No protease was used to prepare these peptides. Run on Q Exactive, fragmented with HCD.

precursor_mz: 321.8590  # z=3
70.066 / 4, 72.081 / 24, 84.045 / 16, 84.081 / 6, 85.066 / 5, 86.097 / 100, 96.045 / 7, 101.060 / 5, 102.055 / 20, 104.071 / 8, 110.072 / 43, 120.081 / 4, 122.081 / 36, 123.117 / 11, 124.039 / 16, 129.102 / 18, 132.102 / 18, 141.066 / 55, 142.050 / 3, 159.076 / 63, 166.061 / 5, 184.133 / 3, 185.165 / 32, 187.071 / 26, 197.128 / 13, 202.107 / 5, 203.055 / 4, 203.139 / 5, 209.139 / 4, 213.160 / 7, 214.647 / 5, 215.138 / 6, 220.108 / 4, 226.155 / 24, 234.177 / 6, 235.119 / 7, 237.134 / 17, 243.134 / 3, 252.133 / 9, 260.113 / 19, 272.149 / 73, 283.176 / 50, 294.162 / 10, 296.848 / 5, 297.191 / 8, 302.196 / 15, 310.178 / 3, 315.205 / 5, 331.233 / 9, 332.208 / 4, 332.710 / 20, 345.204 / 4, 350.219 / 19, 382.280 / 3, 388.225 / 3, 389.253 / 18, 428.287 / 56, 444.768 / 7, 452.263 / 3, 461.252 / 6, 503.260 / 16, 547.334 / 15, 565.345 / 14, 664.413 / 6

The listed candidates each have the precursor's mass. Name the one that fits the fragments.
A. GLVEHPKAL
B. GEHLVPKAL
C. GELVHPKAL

Best fit: C
The number of matched b and y ions is 7 for A, 7 for B and 11 for C.

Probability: 99%
Peak identities: imm(P) = 70.066, imm(V) = 72.081, imm(E-H2O) = 84.045, imm(K-NH3) = 84.081, imm(L/I) = 86.097, imm(E) = 102.055, imm(H) = 110.072, y1+ = 132.102, a2+ = 159.076, internal-LV-CO = 185.165, b2+ = 187.071, y2+ = 203.139, internal-VH-CO = 209.139, internal-LV = 213.160, y4++ = 214.647, internal-EL-CO = 215.138, internal-PK = 226.155, internal-HP = 235.119, internal-VH = 237.134, internal-EL = 243.134, y5++ = 283.176, internal-PKA = 297.191, y3+ = 331.233, y6++ = 332.710, internal-LVH = 350.219, y7++ = 389.253, y4+ = 428.287, y8-H2O++ = 444.768, y5+ = 565.345, y6+ = 664.413